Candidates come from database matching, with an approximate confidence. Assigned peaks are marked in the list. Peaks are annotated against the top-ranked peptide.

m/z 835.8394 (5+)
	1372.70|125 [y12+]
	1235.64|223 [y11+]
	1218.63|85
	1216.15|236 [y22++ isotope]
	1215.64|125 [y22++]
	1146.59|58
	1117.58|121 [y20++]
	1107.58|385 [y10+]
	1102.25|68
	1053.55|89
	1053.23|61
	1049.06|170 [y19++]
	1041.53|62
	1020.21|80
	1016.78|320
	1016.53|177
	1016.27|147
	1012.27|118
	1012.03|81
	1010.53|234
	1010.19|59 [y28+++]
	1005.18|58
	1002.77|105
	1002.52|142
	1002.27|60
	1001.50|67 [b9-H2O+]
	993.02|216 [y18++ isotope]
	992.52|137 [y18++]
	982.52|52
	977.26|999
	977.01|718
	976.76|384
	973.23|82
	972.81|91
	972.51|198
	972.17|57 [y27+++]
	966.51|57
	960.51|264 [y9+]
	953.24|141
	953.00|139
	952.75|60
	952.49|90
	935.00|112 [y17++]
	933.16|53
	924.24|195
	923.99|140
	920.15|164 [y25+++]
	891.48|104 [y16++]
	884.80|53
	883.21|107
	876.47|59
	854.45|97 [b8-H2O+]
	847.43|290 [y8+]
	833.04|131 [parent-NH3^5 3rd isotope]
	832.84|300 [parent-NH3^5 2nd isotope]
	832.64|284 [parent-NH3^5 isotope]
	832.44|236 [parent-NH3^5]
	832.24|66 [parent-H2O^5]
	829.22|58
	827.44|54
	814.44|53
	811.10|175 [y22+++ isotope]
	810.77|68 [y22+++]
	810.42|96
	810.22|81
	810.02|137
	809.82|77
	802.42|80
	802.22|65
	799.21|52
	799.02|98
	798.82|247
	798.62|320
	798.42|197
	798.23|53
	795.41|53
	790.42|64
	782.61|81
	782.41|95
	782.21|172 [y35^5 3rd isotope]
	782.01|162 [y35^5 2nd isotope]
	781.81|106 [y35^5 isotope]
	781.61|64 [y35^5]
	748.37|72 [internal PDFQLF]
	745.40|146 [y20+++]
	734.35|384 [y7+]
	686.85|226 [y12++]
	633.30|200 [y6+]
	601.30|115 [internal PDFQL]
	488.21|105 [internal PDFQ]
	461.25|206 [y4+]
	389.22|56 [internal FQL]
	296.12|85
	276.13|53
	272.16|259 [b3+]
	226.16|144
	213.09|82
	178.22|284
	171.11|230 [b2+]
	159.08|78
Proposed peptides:
1. LGTPDFQLFKNGVAQEPVHLDSPAIKHQFLLTGDTQGR: near certain
Mods: none | Share of listed intensity explained: 45% | Observed mass: 4174.161 Da

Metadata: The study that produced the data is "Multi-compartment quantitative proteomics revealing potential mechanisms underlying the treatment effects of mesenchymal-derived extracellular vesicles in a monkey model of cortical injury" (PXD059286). Biological source: Macaca mulatta. Experimental condition: material: depleted plasma; health: cortical injury of primary motor cortex; time: 14 days after injury (before second infusion). Digested with trypsin. Instrument and fragmentation method: Orbitrap Fusion Lumos, HCD.